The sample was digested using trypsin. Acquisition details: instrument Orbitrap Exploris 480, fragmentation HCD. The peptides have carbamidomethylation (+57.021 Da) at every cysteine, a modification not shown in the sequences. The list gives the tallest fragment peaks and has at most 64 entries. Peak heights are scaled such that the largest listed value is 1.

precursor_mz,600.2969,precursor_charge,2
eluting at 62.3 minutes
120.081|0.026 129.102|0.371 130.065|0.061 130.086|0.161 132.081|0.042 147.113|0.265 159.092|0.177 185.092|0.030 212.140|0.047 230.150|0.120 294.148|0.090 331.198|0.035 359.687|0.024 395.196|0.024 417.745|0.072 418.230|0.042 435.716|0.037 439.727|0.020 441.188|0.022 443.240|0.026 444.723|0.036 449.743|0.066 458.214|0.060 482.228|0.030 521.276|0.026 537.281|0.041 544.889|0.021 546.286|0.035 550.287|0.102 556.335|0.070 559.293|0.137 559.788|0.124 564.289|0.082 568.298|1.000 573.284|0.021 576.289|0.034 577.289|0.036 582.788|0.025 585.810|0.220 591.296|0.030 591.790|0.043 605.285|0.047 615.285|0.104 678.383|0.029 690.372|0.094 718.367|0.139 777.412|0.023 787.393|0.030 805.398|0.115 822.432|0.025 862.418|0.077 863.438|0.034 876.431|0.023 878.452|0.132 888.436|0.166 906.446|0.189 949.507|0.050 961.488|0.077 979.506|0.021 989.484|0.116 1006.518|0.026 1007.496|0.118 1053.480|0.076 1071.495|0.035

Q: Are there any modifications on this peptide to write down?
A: Yes, the peptide bears oxidation on M8.

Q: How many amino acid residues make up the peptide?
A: A total of 9 residues.

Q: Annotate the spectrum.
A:
- y1 +K, 147.113
- y2 +M(ox), 294.148
- y3 +T, 395.196
- y4 +S, 482.228
- y7 2+ +RFL, 449.743
- b3 +WDR, 458.214
- b4 +F, 605.285
- b5 +L, 718.367
- b5 2+, 359.687
- b6 +S, 805.398
- b7 +T, 906.446
- b8 +M(ox), 1053.480
- y1-H2O, 129.102
- y1-NH3, 130.086
- y2-CH4SO, 230.150
- y3-CH4SO, 331.198
- y4-CH4SO, 418.230
- y6-CH4SO, 678.383
- y7-CH4SO 2+, 417.745
- y8-CH4SO, 949.507
- b3-NH3, 441.188
- b6-H2O, 787.393
- b7-H2O, 888.436
- b7-H2O 2+, 444.723
- b8-CH4SO, 989.484
- a4, 577.289
- a5, 690.372
- a7, 878.452
- p-CH4SO 2+, 568.298
- p-H2O 2+, 591.296
- p-NH3 2+, 591.790
- immonium F, 120.081
- immonium W, 159.092

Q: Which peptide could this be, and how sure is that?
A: WDRFLSTM(ox)K
Reliability: 99%
Also possible: n/a

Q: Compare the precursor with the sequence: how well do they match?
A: The calculated m/z is 600.2975, so the error is -1.0 ppm.

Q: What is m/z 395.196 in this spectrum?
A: m/z 395.196 is identified as y3, representing the last 3 residues (TMK), charge 1+.